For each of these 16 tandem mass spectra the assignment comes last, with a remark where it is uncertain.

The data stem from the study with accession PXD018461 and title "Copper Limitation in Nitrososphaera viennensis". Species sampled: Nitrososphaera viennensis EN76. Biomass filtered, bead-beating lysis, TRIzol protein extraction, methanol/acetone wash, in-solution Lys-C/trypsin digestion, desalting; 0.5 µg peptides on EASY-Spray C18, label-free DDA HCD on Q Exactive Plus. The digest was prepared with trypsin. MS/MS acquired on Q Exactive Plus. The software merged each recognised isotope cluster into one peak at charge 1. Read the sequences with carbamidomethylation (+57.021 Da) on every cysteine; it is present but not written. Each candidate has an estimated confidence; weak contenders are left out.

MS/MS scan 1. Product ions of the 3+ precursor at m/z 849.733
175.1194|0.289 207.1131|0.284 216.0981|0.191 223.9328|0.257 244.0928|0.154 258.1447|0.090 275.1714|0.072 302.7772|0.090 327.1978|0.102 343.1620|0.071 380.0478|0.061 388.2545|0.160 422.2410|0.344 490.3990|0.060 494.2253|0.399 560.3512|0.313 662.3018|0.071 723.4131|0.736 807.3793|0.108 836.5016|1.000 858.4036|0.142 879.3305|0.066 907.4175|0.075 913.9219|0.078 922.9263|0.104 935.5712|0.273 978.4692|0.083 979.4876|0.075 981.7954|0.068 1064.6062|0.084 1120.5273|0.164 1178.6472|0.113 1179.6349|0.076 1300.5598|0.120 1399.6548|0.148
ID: FSQDNIQTTLVCSKCDEVFQK (0.90)
Modified residues: only the fixed ones
Explained intensity: 19%
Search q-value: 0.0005
Protein match: Uncharacterized protein (NVIE_013430, A0A060HJX4)
Matched peaks: 207.1131 [a2]; 258.1447 [y2-NH3]; 275.1714 [y2]; 422.2410 [y3]; 807.3793 [y13 2+]; 978.4692 [y16 2+]; 1300.5598 [y10]; 1399.6548 [y11]

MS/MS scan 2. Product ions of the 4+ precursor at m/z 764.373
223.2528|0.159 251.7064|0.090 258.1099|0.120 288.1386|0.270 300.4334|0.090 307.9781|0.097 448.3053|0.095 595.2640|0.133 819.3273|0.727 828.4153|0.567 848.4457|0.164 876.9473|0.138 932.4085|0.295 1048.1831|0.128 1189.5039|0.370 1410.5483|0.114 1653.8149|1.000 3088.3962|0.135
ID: KAQCDTDLQELVGMVVDASFKLNEMGR (0.60)
Matched peaks: 258.1099 [internal QE]; 288.1386 [internal VGM]; 595.2640 [b10 2+]; 819.3273 [b7]; 876.9473 [y16 2+]; 932.4085 [b8]; 1189.5039 [b10]; 1653.8149 [y15]

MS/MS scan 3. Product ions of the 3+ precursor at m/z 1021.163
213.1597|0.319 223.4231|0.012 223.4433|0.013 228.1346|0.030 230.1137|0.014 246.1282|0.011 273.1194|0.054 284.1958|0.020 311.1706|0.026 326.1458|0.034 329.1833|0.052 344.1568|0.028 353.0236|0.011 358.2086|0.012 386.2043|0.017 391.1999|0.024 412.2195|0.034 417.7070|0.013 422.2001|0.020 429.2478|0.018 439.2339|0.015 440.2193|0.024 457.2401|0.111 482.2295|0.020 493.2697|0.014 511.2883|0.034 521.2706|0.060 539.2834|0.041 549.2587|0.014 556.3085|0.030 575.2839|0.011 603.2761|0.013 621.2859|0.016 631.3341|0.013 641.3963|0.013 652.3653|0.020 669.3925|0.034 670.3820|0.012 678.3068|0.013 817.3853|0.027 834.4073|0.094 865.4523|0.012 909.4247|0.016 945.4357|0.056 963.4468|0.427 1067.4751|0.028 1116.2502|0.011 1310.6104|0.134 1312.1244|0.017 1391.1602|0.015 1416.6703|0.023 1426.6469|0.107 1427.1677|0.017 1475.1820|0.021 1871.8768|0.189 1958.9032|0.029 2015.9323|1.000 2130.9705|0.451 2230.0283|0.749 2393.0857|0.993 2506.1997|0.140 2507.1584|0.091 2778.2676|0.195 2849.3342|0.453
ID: IVAGTNLYVDGSPYSGLLYDEPMSMGRR (0.90)
Modified residues: none
Explained intensity: 85%
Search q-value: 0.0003
Protein match: 5-formaminoimidazole-4-carboxamide-1-(Beta)-D-ribofuranosyl 5'-monophosphate ligase (purP1, A0A060HJF9)
Matched peaks: 213.1597 [b2]; 228.1346 [internal NL]; 230.1137 [internal AGT]; 273.1194 [internal GTN]; 284.1958 [b3]; 311.1706 [internal TNL-H2O]; 329.1833 [internal TNL]; 344.1568 [internal AGTN]; 386.2043 [internal GTNL]; 391.1999 [internal NLY]; 417.7070 [y7 2+]; 482.2295 [y8 2+]; 539.2834 [b6-NH3]; 556.3085 [b6]; 641.3963 [a7]; 652.3653 [b7-NH3]; 669.3925 [b7]; 817.3853 [y7-NH3]; 834.4073 [y7]; 945.4357 [y8-H2O]; 963.4468 [y8]; 1310.6104 [y23 2+]; 1871.8768 [y16]; 1958.9032 [y17]; 2015.9323 [y18]; 2130.9705 [y19]; 2230.0283 [y20]; 2393.0857 [y21]; 2778.2676 [y25]; 2849.3342 [y26]

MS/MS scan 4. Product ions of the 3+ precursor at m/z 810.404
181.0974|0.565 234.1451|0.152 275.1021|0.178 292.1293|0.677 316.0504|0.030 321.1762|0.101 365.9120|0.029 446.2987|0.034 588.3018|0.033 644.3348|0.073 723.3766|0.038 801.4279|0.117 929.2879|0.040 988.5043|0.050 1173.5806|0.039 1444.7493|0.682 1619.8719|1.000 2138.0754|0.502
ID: YQYDSSLKPGQEYLLSHVSSK (0.90)
Modified residues: none
Explained intensity: 54%
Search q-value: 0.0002
Protein match: Putative adenylate/guanylate cyclase (NVIE_000190, A0A060HKT8)
Matched peaks: 234.1451 [y2]; 275.1021 [b2-NH3]; 292.1293 [b2]; 321.1762 [y3]; 644.3348 [y6]; 1444.7493 [y13]; 2138.0754 [y19]

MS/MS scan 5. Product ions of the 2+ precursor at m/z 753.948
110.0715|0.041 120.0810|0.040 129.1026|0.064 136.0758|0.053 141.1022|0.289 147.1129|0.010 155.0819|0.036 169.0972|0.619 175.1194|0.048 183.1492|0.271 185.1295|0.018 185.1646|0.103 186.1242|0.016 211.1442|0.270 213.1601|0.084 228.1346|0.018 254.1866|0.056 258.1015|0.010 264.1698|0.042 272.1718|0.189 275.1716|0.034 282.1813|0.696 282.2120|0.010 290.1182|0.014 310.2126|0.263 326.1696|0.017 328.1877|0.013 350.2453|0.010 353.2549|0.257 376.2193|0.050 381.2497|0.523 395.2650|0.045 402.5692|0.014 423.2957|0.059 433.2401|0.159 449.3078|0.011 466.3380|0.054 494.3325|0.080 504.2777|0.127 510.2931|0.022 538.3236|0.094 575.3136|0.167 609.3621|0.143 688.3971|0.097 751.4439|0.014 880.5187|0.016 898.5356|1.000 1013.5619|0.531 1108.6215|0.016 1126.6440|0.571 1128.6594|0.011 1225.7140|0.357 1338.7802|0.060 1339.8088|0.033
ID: APIVLDPILAAGTGAK (0.99)
Modified residues: none
Explained intensity: 91%
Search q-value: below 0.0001
Protein match: Putative phosphomethylpyrimidine kinase (thiD, A0A060HDX8)
Matched peaks: 129.1026 [y1-H2O]; 141.1022 [a2]; 147.1129 [y1]; 169.0972 [b2]; 183.1492 [internal PI-CO]; 185.1295 [internal LA]; 185.1646 [internal IV-CO]; 211.1442 [internal PI]; 213.1601 [internal IV]; 254.1866 [a3]; 264.1698 [b3-H2O]; 275.1716 [y3]; 282.1813 [b3]; 310.2126 [internal PIV]; 326.1696 [internal LDP]; 328.1877 [internal VLD]; 353.2549 [a4]; 376.2193 [y4]; 381.2497 [b4]; 395.2650 [internal PILA]; 423.2957 [internal PIVL]; 433.2401 [y5]; 466.3380 [a5]; 494.3325 [b5]; 504.2777 [y6]; 538.3236 [internal PIVLD]; 575.3136 [y7]; 609.3621 [b6]; 688.3971 [y8]; 880.5187 [y10-H2O]; 898.5356 [y10]; 1013.5619 [y11]; 1126.6440 [y12]; 1225.7140 [y13]

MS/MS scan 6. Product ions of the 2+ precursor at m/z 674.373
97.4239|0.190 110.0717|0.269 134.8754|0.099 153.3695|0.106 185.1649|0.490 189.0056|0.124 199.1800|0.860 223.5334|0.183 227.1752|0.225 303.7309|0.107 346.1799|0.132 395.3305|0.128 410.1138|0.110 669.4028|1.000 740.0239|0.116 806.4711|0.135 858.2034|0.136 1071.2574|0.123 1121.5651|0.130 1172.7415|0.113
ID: IIEGEHPLLGNR (0.90)
Modified residues: none
Explained intensity: 58%
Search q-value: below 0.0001
Protein match: Glutamate--tRNA ligase (gltX, A0A060HN78)
Matched peaks: 110.0717 [imm H]; 199.1800 [a2]; 227.1752 [b2]; 346.1799 [y3]; 669.4028 [y6]; 806.4711 [y7]; 1121.5651 [y10]

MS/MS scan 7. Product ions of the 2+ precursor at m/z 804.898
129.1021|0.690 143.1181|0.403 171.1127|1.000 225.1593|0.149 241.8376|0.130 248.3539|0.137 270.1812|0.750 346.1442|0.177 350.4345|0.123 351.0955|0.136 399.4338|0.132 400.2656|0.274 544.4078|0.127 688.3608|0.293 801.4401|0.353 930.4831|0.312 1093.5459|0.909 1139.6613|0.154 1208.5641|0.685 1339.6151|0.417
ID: VAVMDYELCQPRK (0.99)
Modified residues: only the fixed ones
Explained intensity: 85%
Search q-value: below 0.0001
Protein match: ABC transporter-related RNase L inhibitor (NVIE_017610, A0A060HHF1)
Matched peaks: 129.1021 [y1-H2O]; 143.1181 [a2]; 171.1127 [b2]; 270.1812 [b3]; 346.1442 [internal VMD]; 400.2656 [y3]; 688.3608 [y5]; 801.4401 [y6]; 930.4831 [y7]; 1093.5459 [y8]; 1208.5641 [y9]; 1339.6151 [y10]

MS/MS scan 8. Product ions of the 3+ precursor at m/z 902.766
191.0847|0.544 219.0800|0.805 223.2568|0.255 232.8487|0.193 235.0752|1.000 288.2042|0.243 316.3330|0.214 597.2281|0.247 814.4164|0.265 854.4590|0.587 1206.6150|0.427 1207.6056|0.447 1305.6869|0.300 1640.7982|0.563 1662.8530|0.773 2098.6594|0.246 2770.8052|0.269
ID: SM[Oxidation]VSSGTGMLVGFMVGDMDATVKELK (0.30); else SMVSSGTGM[Oxidation]LVGFMVGDMDATVKELK (0.30)
The site of the modification is ambiguous.
Matched peaks for the first candidate: 235.0752 [b2]; 1206.6150 [y11]; 1305.6869 [y12]; 1640.7982 [y15]

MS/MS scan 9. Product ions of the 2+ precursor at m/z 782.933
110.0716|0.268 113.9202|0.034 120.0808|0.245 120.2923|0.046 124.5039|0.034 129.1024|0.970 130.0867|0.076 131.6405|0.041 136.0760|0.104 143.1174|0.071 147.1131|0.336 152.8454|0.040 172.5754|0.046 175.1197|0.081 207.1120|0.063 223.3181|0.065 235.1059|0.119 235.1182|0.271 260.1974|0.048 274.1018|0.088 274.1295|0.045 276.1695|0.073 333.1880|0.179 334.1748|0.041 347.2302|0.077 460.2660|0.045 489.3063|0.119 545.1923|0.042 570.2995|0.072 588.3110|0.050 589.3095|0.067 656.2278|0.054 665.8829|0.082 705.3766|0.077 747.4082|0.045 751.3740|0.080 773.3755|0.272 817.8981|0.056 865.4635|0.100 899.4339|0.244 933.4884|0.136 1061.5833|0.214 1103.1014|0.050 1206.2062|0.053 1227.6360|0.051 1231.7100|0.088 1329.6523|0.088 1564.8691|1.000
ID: YAVGLKDITDAASIK (0.99)
Modified residues: none
Explained intensity: 55%
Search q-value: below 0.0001
Protein match: Protein pelota homolog (pelA, A0A060HN38)
Matched peaks: 129.1024 [y1-H2O]; 130.0867 [y1-NH3]; 136.0760 [imm Y]; 147.1131 [y1]; 207.1120 [a2]; 235.1059 [b2]; 260.1974 [y2]; 334.1748 [b3]; 347.2302 [y3]; 489.3063 [y5]; 665.8829 [y13 2+]; 705.3766 [y7]; 747.4082 [b7]; 933.4884 [y9]; 1061.5833 [y10]; 1231.7100 [y12]; 1564.8691 [p]

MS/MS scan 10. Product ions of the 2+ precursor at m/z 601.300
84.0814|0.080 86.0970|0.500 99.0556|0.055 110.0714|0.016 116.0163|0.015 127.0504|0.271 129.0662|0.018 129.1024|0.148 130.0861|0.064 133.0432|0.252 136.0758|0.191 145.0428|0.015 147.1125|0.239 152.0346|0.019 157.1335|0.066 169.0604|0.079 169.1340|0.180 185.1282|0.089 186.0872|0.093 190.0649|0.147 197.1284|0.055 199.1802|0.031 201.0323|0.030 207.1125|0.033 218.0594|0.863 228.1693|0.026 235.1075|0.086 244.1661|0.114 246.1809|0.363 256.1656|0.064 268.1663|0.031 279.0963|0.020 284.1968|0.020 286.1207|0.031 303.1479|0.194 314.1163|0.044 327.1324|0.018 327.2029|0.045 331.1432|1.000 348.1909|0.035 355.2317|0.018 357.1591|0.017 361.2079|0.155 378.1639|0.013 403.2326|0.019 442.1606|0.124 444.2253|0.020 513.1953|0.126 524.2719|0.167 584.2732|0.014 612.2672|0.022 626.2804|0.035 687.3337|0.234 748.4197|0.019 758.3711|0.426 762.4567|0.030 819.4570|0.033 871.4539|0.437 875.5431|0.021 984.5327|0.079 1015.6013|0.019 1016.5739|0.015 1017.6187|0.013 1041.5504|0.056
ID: CGLLAYYDVK (0.99)
Modified residues: only the fixed ones
Explained intensity: 81%
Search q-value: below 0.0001
Protein match: DNA-directed RNA polymerase subunit beta (rpoB, A0A060HG39)
Matched peaks: 84.0814 [imm K-NH3]; 86.0970 [imm L/I]; 129.1024 [y1-H2O]; 130.0861 [y1-NH3]; 133.0432 [a1]; 136.0758 [imm Y]; 147.1125 [y1]; 157.1335 [internal LA-CO]; 185.1282 [internal LA]; 190.0649 [a2]; 207.1125 [internal AY-CO]; 218.0594 [b2]; 228.1693 [y2-H2O]; 235.1075 [internal AY]; 246.1809 [y2]; 279.0963 [internal YD]; 284.1968 [internal GLL]; 303.1479 [a3]; 327.1324 [internal YY]; 331.1432 [b3]; 348.1909 [internal LAY]; 355.2317 [internal GLLA]; 361.2079 [y3]; 378.1639 [internal YDV]; 442.1606 [internal YYD]; 444.2253 [b4]; 513.1953 [internal AYYD]; 524.2719 [y4]; 687.3337 [y5]; 758.3711 [y6]; 871.4539 [y7]; 984.5327 [y8]; 1041.5504 [y9]

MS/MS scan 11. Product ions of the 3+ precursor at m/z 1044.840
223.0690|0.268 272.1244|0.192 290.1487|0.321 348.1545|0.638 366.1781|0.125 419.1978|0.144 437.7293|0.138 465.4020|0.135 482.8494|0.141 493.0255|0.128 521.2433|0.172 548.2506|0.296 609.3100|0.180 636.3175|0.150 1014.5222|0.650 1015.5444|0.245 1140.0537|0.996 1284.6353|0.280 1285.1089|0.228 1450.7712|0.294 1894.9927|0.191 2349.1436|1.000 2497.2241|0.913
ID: EAFFAAFAPSAELTDDGHLQPLKEWADR (0.60)
Matched peaks: 290.1487 [y2]; 348.1545 [b3]; 366.1781 [internal AFF]; 548.2506 [b5-H2O]; 1014.5222 [y8]; 1284.6353 [b24-H2O 2+]; 1285.1089 [b24-NH3 2+]; 2349.1436 [y21]

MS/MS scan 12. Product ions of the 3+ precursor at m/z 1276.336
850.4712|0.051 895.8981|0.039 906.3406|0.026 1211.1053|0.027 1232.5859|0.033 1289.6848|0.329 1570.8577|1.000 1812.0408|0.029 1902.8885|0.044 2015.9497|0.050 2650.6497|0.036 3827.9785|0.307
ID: ESMREIEQDISEGVDAIIIKPAIPNLDLIYQASR (0.60)
Matched peaks: 850.4712 [y7]; 1289.6848 [y11]; 1570.8577 [y14]; 1812.0408 [y16]; 1902.8885 [b17]; 2015.9497 [b18]

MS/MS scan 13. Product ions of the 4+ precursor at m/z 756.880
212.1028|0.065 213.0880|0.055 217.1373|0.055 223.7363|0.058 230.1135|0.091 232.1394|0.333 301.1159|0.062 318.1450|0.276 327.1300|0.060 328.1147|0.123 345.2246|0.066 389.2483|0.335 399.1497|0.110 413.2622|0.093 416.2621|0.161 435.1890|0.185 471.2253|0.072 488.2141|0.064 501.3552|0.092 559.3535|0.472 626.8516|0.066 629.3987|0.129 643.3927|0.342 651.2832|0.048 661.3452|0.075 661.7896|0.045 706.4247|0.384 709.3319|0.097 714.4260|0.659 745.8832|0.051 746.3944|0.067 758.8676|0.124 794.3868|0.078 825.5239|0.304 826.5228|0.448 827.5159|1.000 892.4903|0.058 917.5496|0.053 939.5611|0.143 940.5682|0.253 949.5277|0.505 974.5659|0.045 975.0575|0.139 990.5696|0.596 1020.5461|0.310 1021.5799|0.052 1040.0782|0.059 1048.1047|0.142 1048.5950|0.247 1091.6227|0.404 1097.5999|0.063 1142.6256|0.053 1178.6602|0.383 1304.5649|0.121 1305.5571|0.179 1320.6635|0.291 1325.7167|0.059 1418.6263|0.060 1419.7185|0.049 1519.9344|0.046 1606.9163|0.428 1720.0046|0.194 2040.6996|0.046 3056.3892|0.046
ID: QTDAGEMTRFNALVAVGNEAGWFGIGKGK (0.90)
Modified residues: none
Explained intensity: 31%
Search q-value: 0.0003
Protein match: Small ribosomal subunit protein uS5 (rps5p, A0A060HQ02)
Matched peaks: 212.1028 [b2-H2O]; 213.0880 [b2-NH3]; 230.1135 [b2]; 327.1300 [b3-H2O]; 328.1147 [b3-NH3]; 389.2483 [y4]; 399.1497 [b4-NH3]; 559.3535 [y6]; 661.7896 [b12 2+]; 706.4247 [y7]; 709.3319 [b13-H2O 2+]; 745.8832 [y15 2+]; 758.8676 [b14-H2O 2+]; 794.3868 [b15-H2O 2+]; 892.4903 [y8]; 949.5277 [y9]; 1020.5461 [y10]; 1304.5649 [b12-H2O]; 1305.5571 [b12-NH3]; 1320.6635 [y13]; 1418.6263 [b13-NH3]; 1419.7185 [y14]

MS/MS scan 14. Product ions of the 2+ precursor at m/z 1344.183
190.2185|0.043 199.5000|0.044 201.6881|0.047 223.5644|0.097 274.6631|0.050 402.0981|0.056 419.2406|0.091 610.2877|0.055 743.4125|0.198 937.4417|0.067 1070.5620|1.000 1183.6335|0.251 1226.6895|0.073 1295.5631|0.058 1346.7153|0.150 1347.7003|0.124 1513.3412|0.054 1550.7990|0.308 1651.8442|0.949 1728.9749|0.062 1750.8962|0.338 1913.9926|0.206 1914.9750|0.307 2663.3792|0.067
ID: VGNELNFYVTGFYIPETPLNPFR (0.90)
Modified residues: none
Explained intensity: 77%
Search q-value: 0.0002
Protein match: Putative Metal dependent phosphohydrolase (NVIE_009170, A0A060HPK5)
Matched peaks: 419.2406 [y3]; 610.2877 [b6-NH3]; 743.4125 [y6]; 937.4417 [b8]; 1070.5620 [y9]; 1183.6335 [y10]; 1346.7153 [y11]; 1550.7990 [y13]; 1651.8442 [y14]; 1750.8962 [y15]; 1913.9926 [y16]

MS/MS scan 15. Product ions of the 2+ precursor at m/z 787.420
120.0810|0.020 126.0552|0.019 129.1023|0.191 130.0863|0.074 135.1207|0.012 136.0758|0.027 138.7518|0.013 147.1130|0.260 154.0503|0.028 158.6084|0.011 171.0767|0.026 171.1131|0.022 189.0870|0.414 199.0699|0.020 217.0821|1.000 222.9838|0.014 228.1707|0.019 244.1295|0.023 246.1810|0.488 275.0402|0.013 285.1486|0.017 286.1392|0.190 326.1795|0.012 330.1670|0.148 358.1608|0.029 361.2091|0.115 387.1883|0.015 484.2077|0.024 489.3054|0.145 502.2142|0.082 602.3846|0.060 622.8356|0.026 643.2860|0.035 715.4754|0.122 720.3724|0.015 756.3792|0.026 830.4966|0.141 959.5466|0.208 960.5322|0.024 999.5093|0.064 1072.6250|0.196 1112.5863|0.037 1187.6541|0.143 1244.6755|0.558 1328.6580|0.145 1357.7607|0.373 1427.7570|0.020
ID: SELGDLEDLLKDVK (0.99)
Modified residues: none
Explained intensity: 92%
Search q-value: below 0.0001
Protein match: Uncharacterized protein (NVIE_010770, A0A060HF91)
Matched peaks: 129.1023 [y1-H2O]; 130.0863 [y1-NH3]; 147.1130 [y1]; 171.1131 [internal LG]; 189.0870 [a2]; 199.0699 [b2-H2O]; 217.0821 [b2]; 228.1707 [y2-H2O]; 244.1295 [internal KD]; 246.1810 [y2]; 286.1392 [internal LGD]; 330.1670 [b3]; 358.1608 [internal DLE]; 361.2091 [y3]; 387.1883 [b4]; 484.2077 [b5-H2O]; 489.3054 [y4]; 502.2142 [b5]; 602.3846 [y5]; 622.8356 [y11 2+]; 715.4754 [y6]; 830.4966 [y7]; 959.5466 [y8]; 1072.6250 [y9]; 1187.6541 [y10]; 1244.6755 [y11]; 1328.6580 [b12]; 1357.7607 [y12]

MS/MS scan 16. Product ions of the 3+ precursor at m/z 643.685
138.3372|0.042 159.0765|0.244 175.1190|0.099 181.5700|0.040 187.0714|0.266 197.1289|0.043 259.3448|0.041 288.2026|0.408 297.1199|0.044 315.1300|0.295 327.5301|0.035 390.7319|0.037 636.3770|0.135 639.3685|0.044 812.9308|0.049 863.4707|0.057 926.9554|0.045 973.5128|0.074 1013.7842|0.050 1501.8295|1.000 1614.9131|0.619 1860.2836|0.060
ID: DAQITEKLNTRLEEIR (0.90)
Modified residues: none
Explained intensity: 85%
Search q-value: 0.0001
Protein match: Putative pre-mRNA processing ribonucleoprotein, snoRNA-binding domain (NVIE_017460, A0A060HHE1)
Matched peaks: 159.0765 [a2]; 175.1190 [y1]; 187.0714 [b2]; 288.2026 [y2]; 297.1199 [b3-H2O]; 315.1300 [b3]; 636.3770 [y10 2+]; 863.4707 [y14-NH3 2+]; 1501.8295 [y12]; 1614.9131 [y13]